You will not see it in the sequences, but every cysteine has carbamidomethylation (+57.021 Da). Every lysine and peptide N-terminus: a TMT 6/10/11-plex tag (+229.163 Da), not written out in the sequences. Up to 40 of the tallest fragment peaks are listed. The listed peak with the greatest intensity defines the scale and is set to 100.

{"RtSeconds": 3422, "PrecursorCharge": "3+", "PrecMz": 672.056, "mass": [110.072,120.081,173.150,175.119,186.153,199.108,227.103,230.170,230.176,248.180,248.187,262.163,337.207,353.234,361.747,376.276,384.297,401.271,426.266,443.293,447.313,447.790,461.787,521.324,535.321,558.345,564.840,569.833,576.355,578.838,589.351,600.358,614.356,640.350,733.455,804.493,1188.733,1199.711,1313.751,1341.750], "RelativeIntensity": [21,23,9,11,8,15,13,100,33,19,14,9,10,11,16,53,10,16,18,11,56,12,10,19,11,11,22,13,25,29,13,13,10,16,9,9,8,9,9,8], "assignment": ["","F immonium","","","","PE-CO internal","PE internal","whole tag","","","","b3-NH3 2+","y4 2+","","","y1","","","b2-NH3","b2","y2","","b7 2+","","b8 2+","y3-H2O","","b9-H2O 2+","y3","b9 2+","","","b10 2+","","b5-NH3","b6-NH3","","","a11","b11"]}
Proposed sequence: GRPPIATFSANPEAK (prob. 0.99)
Molecular formula: C85[13C]8H150N22[15N]2O25
Calculated mass: 2013.1413 Da
Matched intensity: 62%
Bonds covered: 9 of 14
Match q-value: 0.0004
Protein match: E1A-binding protein p400 (EP400, Q96L91)
Residues: 1504-1518
Precursor neutral mass: 2013.146 Da

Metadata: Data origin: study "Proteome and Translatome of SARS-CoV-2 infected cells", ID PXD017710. Material from Homo sapiens was analysed. The peptides come from proteins digested with trypsin. Fragmentation was carried out by HCD, with Q Exactive HF as the instrument.